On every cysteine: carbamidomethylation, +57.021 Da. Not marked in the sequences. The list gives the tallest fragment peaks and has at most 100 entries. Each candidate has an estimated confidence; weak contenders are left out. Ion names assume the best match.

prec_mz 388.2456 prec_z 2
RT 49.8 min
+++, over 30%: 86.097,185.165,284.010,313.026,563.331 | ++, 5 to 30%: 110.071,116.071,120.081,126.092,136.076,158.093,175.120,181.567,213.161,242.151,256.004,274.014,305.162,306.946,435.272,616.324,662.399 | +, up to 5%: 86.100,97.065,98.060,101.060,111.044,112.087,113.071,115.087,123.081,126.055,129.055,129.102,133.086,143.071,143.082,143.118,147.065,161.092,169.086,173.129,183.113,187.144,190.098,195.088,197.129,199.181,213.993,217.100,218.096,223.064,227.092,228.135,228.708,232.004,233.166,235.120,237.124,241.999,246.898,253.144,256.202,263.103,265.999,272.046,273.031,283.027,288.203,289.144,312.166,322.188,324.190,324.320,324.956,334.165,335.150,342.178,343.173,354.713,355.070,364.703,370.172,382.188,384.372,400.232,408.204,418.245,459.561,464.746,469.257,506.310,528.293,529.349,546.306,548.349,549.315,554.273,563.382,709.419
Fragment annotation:
175.120,y(1)
322.188,y(2)
435.272,y(3)
506.310,y(4)
563.331,y(5)
662.399,y(6)
213.161,b(2)
158.093,y(1)-NH3
305.162,y(2)-NH3
418.245,y(3)-NH3
546.306,y(5)-NH3
185.165,a(2)
228.135,internal VGA
242.151,internal GAL
86.097,Imm-L/I
112.087,Imm-R-NH3
120.081,Imm-F
Proposed peptide: LVGALFR
How sure: near certain
Theoretical neutral mass: 774.4752 Da
Backbone bonds with an ion: 6 of 6
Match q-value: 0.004
From protein: Peroxisomal biogenesis factor 8 (PEX8, P53248)
Location: 49-55
Species: Saccharomyces cerevisiae
Neutral mass: 774.477 Da

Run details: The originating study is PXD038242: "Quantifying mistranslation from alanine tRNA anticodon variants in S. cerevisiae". Sample: Saccharomyces cerevisiae. Recorded for this sample: material: cells; medium: medium lacking leucine and uracil. Proteolytic enzyme: trypsin. Fragmentation: HCD; instrument: Orbitrap Eclipse.